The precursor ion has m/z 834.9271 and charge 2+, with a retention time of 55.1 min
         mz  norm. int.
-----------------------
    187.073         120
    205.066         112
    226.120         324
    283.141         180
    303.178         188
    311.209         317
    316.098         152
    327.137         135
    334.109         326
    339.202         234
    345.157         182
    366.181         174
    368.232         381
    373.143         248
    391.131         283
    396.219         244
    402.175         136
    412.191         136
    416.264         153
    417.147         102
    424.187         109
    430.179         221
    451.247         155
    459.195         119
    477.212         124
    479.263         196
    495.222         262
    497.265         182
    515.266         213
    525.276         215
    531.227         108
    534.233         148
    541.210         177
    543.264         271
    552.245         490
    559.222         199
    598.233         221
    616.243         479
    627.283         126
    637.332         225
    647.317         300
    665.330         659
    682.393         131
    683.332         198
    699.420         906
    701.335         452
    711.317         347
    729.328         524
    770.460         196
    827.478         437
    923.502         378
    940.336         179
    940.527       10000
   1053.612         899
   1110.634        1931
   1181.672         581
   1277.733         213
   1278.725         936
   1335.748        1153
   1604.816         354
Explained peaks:
303.178	y3
416.264	y4
699.420	y7
770.460	y8
827.478	y9
940.527	y10
1053.612	y11
1110.634	y12
1181.672	y13
1278.725	y14
1335.748	y15
187.073	b2
334.109	b3
391.131	b4
559.222	b6
616.243	b7
729.328	b8
682.393	y7-NH3
923.502	y10-NH3
316.098	b3-H2O
424.187	b5-CH4SO
495.222	b6-CH4SO
541.210	b6-H2O
552.245	b7-CH4SO
598.233	b7-H2O
665.330	b8-CH4SO
711.317	b8-H2O
531.227	a6
701.335	a8
205.066	internal M[+15.9949]G
226.120	internal GPA
283.141	internal GPAG
339.202	internal PAGI
Potential peptides:
  GEM[+15.9949]GPAGIP[+15.9949]GAP[+15.9949]GLLGAR 75%
Precursor neutral mass: 1667.840 Da

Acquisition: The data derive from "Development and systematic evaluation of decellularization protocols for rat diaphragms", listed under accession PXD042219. Derived from Rattus norvegicus. Proteolysis was carried out with trypsin. The experiment used impact II as its mass spectrometer.